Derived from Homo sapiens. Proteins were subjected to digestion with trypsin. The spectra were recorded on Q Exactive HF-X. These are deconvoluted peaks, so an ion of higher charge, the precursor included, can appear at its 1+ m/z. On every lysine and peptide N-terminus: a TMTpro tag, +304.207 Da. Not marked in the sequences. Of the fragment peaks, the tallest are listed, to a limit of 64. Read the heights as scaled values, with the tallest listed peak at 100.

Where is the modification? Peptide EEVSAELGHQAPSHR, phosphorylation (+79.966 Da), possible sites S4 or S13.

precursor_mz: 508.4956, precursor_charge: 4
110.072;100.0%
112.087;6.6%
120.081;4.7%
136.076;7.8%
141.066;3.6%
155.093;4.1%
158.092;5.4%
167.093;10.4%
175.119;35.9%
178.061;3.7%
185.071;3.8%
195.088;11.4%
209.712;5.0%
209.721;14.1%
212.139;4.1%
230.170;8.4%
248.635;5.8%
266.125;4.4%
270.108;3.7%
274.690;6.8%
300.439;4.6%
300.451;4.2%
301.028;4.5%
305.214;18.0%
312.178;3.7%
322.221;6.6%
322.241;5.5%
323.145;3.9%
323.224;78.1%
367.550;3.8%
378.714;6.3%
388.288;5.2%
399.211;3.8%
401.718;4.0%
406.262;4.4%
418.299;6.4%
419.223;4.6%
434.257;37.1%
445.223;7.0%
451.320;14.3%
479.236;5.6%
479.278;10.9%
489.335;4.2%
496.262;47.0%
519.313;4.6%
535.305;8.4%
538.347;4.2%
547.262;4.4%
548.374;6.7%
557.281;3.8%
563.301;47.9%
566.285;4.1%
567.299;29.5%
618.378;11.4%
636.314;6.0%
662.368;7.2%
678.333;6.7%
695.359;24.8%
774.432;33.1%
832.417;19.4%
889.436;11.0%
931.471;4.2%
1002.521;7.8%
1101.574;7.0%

The signal assigned to y4 at 496.262, y5 at 567.299 and y6 at 695.359 is compatible with S4 and not with S13. The peptide is EEVS(+79.97)AELGHQAPSHR; the site is S4.

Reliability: very high, 99%
Peak labels:
175.119: y1
312.178: y2
399.211: y3
496.262: y4
248.635: y4^2+
567.299: y5
695.359: y6
832.417: y7
889.436: y8
445.223: y8^2+
1002.521: y9
566.285: y10^2+
434.257: b1
563.301: b2
662.368: b3
158.092: y1-NH3
479.236: y4-NH3
678.333: y6-NH3
557.281: y10-H2O^2+
636.314: y12-H3PO4^2+
931.471: b6-H3PO4
1101.574: b8-H3PO4
406.262: a1
535.305: a2
167.093: internal GH-CO
195.088: internal GH
266.125: internal HQ
323.145: internal GHQ
110.072: Imm-H
112.087: Imm-R-NH3
305.214: whole tag